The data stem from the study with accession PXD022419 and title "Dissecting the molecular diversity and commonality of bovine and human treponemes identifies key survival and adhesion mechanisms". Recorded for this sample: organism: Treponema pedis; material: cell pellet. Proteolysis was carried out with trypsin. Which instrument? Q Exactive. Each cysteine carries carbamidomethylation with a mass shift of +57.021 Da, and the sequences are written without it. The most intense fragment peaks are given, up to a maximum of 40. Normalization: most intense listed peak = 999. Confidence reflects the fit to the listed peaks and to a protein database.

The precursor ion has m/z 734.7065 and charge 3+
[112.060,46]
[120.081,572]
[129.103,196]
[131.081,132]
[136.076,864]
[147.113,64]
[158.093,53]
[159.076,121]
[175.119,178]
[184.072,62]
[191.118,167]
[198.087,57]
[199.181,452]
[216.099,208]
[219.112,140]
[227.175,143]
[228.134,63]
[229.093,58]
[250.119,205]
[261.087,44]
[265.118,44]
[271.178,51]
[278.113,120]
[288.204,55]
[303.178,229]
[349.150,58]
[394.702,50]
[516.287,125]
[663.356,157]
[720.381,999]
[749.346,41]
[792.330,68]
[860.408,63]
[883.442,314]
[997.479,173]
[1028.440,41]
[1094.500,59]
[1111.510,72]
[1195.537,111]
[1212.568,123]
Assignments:
mz,ion
175.119,y1 +R
288.204,y2 +L
516.287,y4 +NN
663.356,y5 +F
720.381,y6 +G
883.442,y7 +Y
997.479,y8 +N
1111.510,y9 +N
1212.568,y10 +T
227.175,b2 +LL
158.093,y1-NH3
271.178,y2-NH3
1094.500,y9-NH3
1195.537,y10-NH3
860.408,b8-NH3
199.181,a2
131.081,int. SA-CO
159.076,int. SA
198.087,int. NT-H2O
216.099,int. NT
228.134,int. LN
229.093,int. NN
250.119,int. YN-CO
265.118,int. TY
278.113,int. YN
120.081,imm(F)
136.076,imm(Y)
Call: LLNTYNSALTNNYGFNNLR
Probability: 99%
Next best: none close
Mods: none | Formula: C97H148N28O31 | Theoretical neutral mass: 2201.0865 Da | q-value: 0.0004 | Neutral mass: 2201.098 Da | Order taken from the database: N3-L9